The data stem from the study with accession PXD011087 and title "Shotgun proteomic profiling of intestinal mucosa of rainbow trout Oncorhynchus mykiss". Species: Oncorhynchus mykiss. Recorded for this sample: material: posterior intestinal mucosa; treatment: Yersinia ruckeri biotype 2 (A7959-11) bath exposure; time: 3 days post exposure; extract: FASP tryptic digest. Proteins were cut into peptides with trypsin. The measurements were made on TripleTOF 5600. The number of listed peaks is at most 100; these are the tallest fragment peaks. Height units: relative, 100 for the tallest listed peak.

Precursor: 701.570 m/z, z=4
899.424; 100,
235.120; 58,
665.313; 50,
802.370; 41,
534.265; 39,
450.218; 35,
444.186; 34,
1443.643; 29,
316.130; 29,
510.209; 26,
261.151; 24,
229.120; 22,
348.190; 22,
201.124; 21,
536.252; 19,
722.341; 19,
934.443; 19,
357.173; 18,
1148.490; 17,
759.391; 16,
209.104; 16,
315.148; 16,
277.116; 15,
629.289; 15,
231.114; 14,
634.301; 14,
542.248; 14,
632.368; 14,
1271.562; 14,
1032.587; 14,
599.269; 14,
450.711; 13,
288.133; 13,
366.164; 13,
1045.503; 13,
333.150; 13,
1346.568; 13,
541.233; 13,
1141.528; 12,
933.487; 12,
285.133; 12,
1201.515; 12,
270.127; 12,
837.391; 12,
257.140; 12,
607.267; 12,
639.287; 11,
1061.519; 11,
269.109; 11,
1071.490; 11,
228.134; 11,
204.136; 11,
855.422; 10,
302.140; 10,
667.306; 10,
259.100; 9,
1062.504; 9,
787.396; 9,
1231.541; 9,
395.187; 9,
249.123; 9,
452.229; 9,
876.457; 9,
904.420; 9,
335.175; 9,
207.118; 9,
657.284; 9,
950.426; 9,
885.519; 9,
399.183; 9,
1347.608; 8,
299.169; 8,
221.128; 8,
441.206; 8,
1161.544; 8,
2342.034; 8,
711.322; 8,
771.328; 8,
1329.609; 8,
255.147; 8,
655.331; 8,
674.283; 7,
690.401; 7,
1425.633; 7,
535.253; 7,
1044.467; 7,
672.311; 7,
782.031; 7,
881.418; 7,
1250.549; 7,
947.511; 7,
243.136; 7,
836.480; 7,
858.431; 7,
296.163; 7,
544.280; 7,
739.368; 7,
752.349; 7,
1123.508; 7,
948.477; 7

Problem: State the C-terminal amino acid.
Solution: That is lysine (K).

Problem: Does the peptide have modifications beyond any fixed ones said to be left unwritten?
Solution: Nope.

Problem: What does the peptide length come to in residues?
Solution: The peptide is 24 residues long.

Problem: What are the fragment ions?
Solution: 204.136 -> y2 +GK, 261.151 -> y3 +G, 348.190 -> y4 +S, 534.265 -> y5 +W, 665.313 -> y6 +M, 802.370 -> y7 +H, 899.424 -> y8 +P, 450.218 -> y8^2, 1271.562 -> y11 +AWD, 950.426 -> y16^2, 2342.034 -> y20, 333.150 -> b3 +QGF, 904.420 -> b8, 1062.504 -> b10 +TG, 881.418 -> y8-H2O, 441.206 -> y8-H2O^2, 1329.609 -> y23-NH3^2, 315.148 -> b3-H2O, 316.130 -> b3-NH3, 444.186 -> b4-H2O, 541.233 -> b5-H2O, 639.287 -> b6-NH3, 1044.467 -> b10-H2O, 1231.541 -> b11-NH3, 296.163 -> int. PPT, 395.187 -> int. HAW, 510.209 -> int. HAWD, 544.280 -> int. PPTFT

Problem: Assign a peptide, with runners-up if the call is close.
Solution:
#1 QGFEPPTFTGWFHAWDPHMWSGGK - firm, 99%

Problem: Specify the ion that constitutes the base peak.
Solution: The peak at m/z 899.424 is y8: the last 8 residues (PHMWSGGK), charge 1+.

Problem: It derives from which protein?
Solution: Villin-1 (A0A8C7SEP0), residues 711 to 734 (shared; other genes: 12).